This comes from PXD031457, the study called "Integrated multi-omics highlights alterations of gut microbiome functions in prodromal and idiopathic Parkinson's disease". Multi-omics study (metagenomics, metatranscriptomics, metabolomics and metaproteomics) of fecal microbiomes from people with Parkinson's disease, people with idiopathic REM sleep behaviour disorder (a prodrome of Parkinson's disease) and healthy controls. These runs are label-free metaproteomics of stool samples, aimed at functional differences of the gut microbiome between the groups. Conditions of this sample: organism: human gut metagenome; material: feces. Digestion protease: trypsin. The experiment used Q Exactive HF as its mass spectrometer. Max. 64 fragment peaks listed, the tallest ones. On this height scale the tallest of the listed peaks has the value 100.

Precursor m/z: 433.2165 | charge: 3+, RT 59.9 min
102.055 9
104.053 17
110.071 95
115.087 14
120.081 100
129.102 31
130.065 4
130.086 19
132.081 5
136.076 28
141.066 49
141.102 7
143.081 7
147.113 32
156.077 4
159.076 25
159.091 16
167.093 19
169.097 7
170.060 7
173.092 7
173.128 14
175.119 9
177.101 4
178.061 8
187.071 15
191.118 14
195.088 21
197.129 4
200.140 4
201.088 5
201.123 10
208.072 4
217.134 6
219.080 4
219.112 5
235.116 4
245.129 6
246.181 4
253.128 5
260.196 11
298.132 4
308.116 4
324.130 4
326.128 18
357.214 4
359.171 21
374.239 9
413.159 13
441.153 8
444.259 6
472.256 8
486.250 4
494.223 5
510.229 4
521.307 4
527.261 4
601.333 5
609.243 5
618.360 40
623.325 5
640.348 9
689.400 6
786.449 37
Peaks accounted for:
imm. F	120.081
imm. H	110.071
y5	618.360
y7	786.449
y1	147.113
y1-H2O	129.102
a2	159.076
int. PFN	359.171
int. GH	195.088
y1-NH3	130.086
int. GH-CO	167.093
int. MGH	326.128
imm. M	104.053
b2	187.071
y2	260.196
int. PAPFNL	640.348
y3	374.239
int. DMGH	441.153
int. PFNL	472.256
int. PA-CO	141.102
int. PA	169.097
int. PF	245.129
y6	689.400
int. PF-CO	217.134
b6	609.243
y5-NH3	601.333
int. HP	235.116
int. PAPFN	527.261
y4	521.307
y3-NH3	357.214
Best hit: ADMGHPAPFNLK [0.99]
PTMs: none
Elemental formula: C58H88N16O16S
Theoretical neutral mass: 1296.6285 Da
Precursor error: -0.6 ppm
Matched intensity: 67%
Cleavages seen: 8 of 11
Order not shown by the fragments: A1-D2, M3-H5